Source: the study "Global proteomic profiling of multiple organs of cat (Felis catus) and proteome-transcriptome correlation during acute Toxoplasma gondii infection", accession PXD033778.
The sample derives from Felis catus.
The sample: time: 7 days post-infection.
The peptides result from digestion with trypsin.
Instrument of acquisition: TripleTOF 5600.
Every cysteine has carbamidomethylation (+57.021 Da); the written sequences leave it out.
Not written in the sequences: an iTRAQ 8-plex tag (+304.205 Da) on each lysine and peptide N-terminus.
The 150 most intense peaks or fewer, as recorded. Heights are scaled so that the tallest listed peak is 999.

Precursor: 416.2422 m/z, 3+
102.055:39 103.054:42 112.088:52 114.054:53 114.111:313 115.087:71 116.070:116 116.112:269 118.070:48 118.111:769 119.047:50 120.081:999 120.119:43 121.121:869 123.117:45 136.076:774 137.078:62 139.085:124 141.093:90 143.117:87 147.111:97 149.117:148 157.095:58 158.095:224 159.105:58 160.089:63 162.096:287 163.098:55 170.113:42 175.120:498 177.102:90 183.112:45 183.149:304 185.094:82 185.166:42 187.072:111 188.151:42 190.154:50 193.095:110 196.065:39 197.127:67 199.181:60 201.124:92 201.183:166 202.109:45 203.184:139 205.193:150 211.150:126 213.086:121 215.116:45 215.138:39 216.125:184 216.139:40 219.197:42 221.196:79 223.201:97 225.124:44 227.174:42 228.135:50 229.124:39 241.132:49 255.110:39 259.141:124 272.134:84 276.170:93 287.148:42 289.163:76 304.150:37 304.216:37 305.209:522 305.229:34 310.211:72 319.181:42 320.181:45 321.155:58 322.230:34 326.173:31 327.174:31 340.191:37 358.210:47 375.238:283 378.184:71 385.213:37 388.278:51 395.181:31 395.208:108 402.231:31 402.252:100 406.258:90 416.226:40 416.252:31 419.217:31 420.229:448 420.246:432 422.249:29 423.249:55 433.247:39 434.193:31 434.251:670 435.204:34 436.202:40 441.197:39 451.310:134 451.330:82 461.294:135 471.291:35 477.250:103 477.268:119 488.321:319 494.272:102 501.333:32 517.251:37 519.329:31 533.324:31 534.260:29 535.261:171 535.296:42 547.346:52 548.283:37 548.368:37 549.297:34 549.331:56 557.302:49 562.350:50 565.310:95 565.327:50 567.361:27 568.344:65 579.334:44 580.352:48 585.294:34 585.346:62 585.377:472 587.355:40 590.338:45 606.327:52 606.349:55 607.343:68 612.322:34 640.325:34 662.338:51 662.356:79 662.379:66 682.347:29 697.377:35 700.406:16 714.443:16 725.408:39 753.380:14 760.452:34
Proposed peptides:
* EIDPIVTR 99%
Molecular formula: C48[13C]7H95N14[15N]O17; Error: -15.0 ppm; Share of listed intensity explained: 33%; Backbone bonds with an ion: 7 of 7; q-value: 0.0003; Protein match: Laminin subunit alpha 2 (LAMA2, A0ABI7XR20); Order taken from the database: none
Identified fragments: 102.055 = imm E | 112.088 = imm R-NH3 | 114.111 = reporter ion | 116.112 = reporter ion | 118.111 = reporter ion | 120.119 = reporter ion | 121.121 = reporter ion | 158.095 = y1-NH3 | 175.120 = y1 | 259.141 = y2-NH3 | 276.170 = y2 | 326.173 = internal IDP | 358.210 = y3-NH3 | 375.238 = y3 | 406.258 = a1 | 416.252 = precursor+++ | 434.251 = b1 | 471.291 = y4-NH3 | 488.321 = y4 | 547.346 = b2 | 567.361 = y5-H2O | 568.344 = y5-NH3 | 585.377 = y5 | 662.356 = b3 | 700.406 = y6